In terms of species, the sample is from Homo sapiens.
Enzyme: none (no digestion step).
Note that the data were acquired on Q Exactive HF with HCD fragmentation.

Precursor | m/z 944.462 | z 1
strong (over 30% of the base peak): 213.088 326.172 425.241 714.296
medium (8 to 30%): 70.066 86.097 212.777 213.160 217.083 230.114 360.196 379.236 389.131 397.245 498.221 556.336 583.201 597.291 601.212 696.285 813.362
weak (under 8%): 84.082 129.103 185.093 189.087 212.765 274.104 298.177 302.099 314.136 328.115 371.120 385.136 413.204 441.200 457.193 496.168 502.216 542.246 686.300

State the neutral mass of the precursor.
With 1.00728 as the proton mass, (m/z − 1.00728) × 1 = 943.455 Da.

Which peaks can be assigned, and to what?
556.336 (y5) | 217.083 (b2 +SE) | 274.104 (b3 +G) | 389.131 (b4 +D) | 601.212 (b6 +PD) | 714.296 (b7 +L) | 813.362 (b8 +V) | 213.160 (y2-H2O) | 371.120 (b4-H2O) | 583.201 (b6-H2O) | 696.285 (b7-H2O) | 189.087 (a2) | 686.300 (a7) | 302.099 (internal EGD) | 326.172 (internal PDL) | 328.115 (internal DPD) | 385.136 (internal GDPD) | 425.241 (internal PDLV) | 441.200 (internal DPDL) | 70.066 (imm. P) | 86.097 (imm. L/I)

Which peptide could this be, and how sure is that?
SEGDPDLVL
Assignment confidence: 99%

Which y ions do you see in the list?
y5.

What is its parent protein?
Probable ATP-dependent RNA helicase DHX35 (DHX35, Q9H5Z1), residues 599 to 607.

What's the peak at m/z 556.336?
The ion at m/z 556.336 is y5, corresponding to the last 5 residues (PDLVL), charge 1+.